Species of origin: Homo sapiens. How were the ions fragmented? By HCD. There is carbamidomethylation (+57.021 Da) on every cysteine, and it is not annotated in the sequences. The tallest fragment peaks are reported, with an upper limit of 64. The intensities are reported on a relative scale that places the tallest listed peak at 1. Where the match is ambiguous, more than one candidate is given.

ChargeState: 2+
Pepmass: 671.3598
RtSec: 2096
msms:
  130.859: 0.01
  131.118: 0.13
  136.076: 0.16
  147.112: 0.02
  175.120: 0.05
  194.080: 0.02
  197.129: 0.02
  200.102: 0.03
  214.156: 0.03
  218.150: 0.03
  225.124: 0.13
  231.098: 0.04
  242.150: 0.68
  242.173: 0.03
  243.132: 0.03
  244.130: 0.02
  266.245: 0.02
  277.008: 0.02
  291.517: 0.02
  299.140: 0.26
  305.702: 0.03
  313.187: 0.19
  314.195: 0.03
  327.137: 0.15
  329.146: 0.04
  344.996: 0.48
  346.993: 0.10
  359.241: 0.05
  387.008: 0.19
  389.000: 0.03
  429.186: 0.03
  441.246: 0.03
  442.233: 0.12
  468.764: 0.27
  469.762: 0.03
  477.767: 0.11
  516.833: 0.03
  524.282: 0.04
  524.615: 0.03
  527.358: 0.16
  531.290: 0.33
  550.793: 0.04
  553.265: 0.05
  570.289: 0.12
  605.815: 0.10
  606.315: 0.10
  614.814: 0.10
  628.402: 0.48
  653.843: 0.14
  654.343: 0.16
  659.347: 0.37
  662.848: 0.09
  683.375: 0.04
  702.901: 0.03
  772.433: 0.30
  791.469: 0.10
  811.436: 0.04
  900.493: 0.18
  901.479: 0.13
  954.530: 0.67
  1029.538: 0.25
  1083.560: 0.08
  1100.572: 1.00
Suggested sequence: IQAQ[Deamidated]QLQGDALR
Confidence: leaning
Other candidates: IQAQQ[Deamidated]LQGDALR - doubtful
The site of the modification is ambiguous.
Source protein: Signal transducer and activator of transcription 5A (STAT5A, P42229)
Protein positions: 5-16
Species: Homo sapiens
Peak assignments, taking the likeliest candidate: 175.120 y1; 359.241 y3; 531.290 y5; 659.347 y6; 772.433 y7; 900.493 y8; 1029.538 y9; 1100.572 y10; 550.793 y10(2+); 614.814 y11(2+); 242.150 b2; 313.187 b3; 442.233 b4; 570.289 b5; 683.375 b6; 811.436 b7; 605.815 y11-18(2+); 225.124 b2-17; 553.265 b5-17; 214.156 a2; 662.848 precursor-17(2+); 200.102 int QA; 329.146 int QAQ[Deamidated]; 606.315 y11-18(2+) 13C